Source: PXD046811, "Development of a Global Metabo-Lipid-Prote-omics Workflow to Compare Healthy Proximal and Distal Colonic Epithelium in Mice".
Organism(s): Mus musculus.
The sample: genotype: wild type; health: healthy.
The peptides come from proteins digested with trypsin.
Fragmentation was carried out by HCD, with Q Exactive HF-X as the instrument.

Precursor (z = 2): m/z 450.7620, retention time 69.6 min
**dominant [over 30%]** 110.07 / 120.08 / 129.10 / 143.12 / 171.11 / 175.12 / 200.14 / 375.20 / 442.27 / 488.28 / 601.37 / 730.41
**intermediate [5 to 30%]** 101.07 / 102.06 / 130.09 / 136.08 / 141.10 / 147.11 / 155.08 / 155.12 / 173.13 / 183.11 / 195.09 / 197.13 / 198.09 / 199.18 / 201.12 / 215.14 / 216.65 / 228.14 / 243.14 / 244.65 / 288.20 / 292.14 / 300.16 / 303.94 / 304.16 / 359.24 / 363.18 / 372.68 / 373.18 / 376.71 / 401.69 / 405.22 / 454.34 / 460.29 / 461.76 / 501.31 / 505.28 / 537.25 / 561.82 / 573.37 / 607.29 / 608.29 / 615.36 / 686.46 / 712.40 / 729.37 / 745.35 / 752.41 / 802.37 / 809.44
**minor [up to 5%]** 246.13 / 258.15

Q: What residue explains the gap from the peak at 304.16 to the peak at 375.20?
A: Gap 71.04: alanine (A), residue mass 71.04.

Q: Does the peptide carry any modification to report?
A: No reportable modification.

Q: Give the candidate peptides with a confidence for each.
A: GLEILAER
ID confidence: firm, 99%
Close rivals: n/a

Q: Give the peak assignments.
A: 143.12 = a(2); 171.11 = b(2); 488.28 = y(4); 730.41 = y(6); 175.12 = y(1); 601.37 = y(5); 375.20 = y(3); 300.16 = b(3); 102.06 = immonium E; 304.16 = y(2); 712.40 = y(6)-H2O; 244.65 = y(4)^2